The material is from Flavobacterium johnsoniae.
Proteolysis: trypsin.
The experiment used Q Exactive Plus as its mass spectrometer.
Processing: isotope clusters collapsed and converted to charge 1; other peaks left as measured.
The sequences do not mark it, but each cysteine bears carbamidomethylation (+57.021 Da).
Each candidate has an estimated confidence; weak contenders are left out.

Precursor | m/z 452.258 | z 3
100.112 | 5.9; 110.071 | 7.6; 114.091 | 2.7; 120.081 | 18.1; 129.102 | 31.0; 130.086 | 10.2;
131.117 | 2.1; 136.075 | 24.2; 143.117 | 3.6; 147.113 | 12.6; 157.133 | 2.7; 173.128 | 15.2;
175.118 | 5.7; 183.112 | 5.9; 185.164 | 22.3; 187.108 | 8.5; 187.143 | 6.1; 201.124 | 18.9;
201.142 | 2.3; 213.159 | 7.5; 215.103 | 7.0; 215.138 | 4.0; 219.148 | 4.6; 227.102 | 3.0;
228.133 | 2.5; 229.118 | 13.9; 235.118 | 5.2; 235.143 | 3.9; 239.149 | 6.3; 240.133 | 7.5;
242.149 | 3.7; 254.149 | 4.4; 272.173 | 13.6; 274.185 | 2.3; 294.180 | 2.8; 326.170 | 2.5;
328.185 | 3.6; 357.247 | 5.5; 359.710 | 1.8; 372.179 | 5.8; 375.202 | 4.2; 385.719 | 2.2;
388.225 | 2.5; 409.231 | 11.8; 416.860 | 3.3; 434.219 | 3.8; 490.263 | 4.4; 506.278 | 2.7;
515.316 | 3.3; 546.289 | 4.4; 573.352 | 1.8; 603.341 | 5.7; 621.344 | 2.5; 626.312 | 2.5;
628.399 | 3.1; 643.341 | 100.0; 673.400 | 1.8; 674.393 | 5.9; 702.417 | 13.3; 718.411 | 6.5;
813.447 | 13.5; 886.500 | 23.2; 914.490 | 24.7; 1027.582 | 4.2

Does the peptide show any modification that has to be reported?
Modifications to report: none.

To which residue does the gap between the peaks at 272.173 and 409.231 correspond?
Observed 137.058, residue mass 137.059, matched to histidine (H).

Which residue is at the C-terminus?
The residue is arginine (R).

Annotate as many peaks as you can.
y1 +R at 175.118, y2 +P at 272.173, y3 +H at 409.231, y4 +H at 546.289, y5 +P at 643.341, y7 +GI at 813.447, y8 +T at 914.490, y9 +L at 1027.582, y11++ +DV at 621.344, b2 +ID at 229.118, b3 +V at 328.185, y5-NH3 at 626.312, a2 at 201.124, int PHH at 372.179, imm(H) at 110.071

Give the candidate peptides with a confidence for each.
IDVLTGIPHHPR - 99%

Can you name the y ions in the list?
y1, y2, y3, y4, y5, y7, y8, y9 and y11.

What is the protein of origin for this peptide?
beta-N-acetylhexosaminidase (BKM63_23295, A0A1J7CJG8), residues 762 to 773 (shared; other genes: 1).